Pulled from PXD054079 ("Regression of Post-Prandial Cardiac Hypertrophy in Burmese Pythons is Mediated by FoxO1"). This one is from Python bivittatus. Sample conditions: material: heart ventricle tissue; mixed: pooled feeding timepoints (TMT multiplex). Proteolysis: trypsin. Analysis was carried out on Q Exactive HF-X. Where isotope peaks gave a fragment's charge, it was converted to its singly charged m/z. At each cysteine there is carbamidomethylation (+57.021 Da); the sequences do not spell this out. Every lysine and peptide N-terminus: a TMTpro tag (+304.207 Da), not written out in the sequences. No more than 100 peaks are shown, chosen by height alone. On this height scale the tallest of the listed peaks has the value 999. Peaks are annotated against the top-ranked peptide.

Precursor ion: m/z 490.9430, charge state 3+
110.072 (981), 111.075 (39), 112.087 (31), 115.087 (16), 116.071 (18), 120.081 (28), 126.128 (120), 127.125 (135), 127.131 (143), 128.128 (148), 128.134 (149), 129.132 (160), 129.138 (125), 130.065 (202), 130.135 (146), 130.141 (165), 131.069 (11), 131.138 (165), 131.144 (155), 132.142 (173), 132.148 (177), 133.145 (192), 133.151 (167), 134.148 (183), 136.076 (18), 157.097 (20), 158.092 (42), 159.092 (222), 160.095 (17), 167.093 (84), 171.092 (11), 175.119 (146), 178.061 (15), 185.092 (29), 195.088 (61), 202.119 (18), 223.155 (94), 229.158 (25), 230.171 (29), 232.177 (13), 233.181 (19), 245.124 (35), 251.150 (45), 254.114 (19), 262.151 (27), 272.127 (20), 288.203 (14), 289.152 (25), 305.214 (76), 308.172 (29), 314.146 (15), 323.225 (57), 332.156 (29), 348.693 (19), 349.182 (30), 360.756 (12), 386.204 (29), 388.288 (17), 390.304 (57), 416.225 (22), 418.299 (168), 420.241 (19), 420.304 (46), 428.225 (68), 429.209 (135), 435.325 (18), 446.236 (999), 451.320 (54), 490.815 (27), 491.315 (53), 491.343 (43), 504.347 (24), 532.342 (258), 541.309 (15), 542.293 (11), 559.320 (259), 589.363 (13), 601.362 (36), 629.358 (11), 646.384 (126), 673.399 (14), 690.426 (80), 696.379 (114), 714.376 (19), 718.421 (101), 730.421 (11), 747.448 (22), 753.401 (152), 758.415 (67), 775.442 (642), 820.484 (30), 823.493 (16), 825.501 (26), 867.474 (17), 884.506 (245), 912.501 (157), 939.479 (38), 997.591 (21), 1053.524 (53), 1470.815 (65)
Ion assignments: 175.119 (y1 +R), 262.151 (y2 +S), 349.182 (y3 +S), 446.236 (y4 +P), 559.320 (y5 +I), 696.379 (y6 +H), 348.693 (y6(2+)), 753.401 (y7 +G), 939.479 (y8 +W), 1053.524 (y9 +N), 418.299 (b1 +L), 532.342 (b2 +N), 718.421 (b3 +W), 775.442 (b4 +G), 912.501 (b5 +H), 158.092 (y1-NH3), 245.124 (y2-NH3), 332.156 (y3-NH3), 428.225 (y4-H2O), 429.209 (y4-NH3), 541.309 (y5-H2O), 542.293 (y5-NH3), 758.415 (b4-NH3), 390.304 (a1), 504.347 (a2), 690.426 (a3), 747.448 (a4), 884.506 (a5), 1470.815 (parent), 157.097 (int PS-CO), 167.093 (int GH-CO), 185.092 (int PS), 195.088 (int GH), 223.155 (int HI-CO), 251.150 (int HI), 254.114 (int PSS-H2O), 272.127 (int PSS), 308.172 (int GHI), 110.072 (imm H), 112.087 (imm R-NH3), 159.092 (imm W), 305.214 (intact tag), 126.128 (reporter ion), 127.125 (reporter ion), 127.131 (reporter ion), 128.128 (reporter ion), 128.134 (reporter ion), 129.132 (reporter ion), 129.138 (reporter ion), 130.135 (reporter ion), 130.141 (reporter ion), 131.138 (reporter ion), 131.144 (reporter ion), 132.142 (reporter ion), 132.148 (reporter ion), 133.145 (reporter ion), 133.151 (reporter ion), 134.148 (reporter ion), 111.075 (imm H M+1), 160.095 (imm W M+1)
Candidate sequences:
#1 LNWGHIPSSR (almost certain)
PTMs: only the fixed ones | Monoisotopic mass: 1469.8064 Da | Mass error: +0.5 ppm | Bond coverage: 9 of 9 | Taxon: Python bivittatus